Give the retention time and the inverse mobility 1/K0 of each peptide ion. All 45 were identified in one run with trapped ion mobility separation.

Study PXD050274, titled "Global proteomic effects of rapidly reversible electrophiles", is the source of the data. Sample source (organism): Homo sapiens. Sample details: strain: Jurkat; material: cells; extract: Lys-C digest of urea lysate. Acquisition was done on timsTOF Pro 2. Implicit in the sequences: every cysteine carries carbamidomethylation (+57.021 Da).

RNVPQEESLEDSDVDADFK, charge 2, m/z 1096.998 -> 1/K0 1.166, RT 28.2 min
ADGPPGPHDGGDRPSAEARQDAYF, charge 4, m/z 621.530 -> 1/K0 0.876, RT 24.6 min
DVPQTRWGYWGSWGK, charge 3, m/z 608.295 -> 1/K0 0.782, RT 38.1 min
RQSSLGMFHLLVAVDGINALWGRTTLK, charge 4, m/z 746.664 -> 1/K0 0.969, RT 47.6 min
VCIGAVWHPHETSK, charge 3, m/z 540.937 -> 1/K0 0.845, RT 25.9 min
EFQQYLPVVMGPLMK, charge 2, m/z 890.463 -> 1/K0 1.082, RT 47.1 min
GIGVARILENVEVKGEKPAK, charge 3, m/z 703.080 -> 1/K0 0.946, RT 31.4 min
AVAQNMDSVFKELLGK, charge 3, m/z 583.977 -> 1/K0 0.813, RT 43.8 min
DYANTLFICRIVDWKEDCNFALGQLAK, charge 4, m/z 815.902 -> 1/K0 0.946, RT 48.2 min
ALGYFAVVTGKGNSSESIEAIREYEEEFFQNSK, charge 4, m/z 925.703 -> 1/K0 1.094, RT 45.8 min
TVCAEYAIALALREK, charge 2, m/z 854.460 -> 1/K0 1.146, RT 38.5 min
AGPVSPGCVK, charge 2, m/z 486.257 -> 1/K0 0.789, RT 18.8 min
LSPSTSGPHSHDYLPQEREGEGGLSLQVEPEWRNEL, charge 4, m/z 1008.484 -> 1/K0 0.957, RT 35.4 min
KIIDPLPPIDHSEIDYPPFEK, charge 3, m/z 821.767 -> 1/K0 0.923, RT 38.1 min
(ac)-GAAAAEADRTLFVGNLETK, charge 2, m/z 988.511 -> 1/K0 1.182, RT 38.3 min
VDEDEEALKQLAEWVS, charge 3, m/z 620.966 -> 1/K0 0.762, RT 48.1 min
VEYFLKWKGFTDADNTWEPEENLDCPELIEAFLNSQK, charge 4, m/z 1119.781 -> 1/K0 0.954, RT 50.3 min
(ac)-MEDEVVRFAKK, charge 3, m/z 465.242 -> 1/K0 0.711, RT 31.4 min
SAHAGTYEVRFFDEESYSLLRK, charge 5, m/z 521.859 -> 1/K0 0.808, RT 35.0 min
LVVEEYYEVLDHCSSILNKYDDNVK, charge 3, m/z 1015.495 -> 1/K0 1.081, RT 41.2 min
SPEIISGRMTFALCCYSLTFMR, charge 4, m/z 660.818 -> 1/K0 0.827, RT 41.5 min
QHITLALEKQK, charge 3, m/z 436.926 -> 1/K0 0.744, RT 21.2 min
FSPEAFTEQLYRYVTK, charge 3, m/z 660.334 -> 1/K0 0.858, RT 46.9 min
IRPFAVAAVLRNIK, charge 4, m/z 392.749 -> 1/K0 0.733, RT 36.4 min
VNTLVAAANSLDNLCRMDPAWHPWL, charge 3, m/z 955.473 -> 1/K0 1.070, RT 50.8 min
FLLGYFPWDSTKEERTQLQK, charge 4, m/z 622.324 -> 1/K0 0.869, RT 40.2 min
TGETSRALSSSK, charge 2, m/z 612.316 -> 1/K0 0.910, RT 13.1 min
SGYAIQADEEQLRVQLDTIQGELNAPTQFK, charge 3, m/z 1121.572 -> 1/K0 1.056, RT 45.5 min
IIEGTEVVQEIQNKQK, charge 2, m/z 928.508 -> 1/K0 1.189, RT 30.2 min
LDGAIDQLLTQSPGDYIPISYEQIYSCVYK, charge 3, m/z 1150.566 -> 1/K0 1.076, RT 52.2 min
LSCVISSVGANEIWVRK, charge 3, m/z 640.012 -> 1/K0 0.882, RT 35.0 min
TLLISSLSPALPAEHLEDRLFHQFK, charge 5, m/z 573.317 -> 1/K0 0.858, RT 44.3 min
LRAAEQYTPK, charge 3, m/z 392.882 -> 1/K0 0.708, RT 18.0 min
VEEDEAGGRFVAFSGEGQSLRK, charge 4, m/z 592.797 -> 1/K0 0.861, RT 27.8 min
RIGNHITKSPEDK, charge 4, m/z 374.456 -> 1/K0 0.720, RT 12.5 min
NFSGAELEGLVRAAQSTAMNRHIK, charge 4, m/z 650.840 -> 1/K0 0.905, RT 39.3 min
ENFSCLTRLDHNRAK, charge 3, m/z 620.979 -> 1/K0 0.837, RT 23.2 min
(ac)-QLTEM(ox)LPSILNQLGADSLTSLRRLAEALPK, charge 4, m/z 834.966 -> 1/K0 1.035, RT 52.9 min
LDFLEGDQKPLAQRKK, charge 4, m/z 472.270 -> 1/K0 0.785, RT 25.1 min
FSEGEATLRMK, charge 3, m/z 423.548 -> 1/K0 0.736, RT 23.9 min
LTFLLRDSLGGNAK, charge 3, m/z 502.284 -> 1/K0 0.733, RT 34.6 min
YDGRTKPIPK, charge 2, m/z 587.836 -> 1/K0 0.863, RT 14.1 min
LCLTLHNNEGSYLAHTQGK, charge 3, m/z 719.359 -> 1/K0 0.956, RT 27.8 min
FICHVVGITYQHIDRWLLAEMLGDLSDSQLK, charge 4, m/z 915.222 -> 1/K0 0.973, RT 50.1 min
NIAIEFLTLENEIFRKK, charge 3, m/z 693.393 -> 1/K0 0.863, RT 48.9 min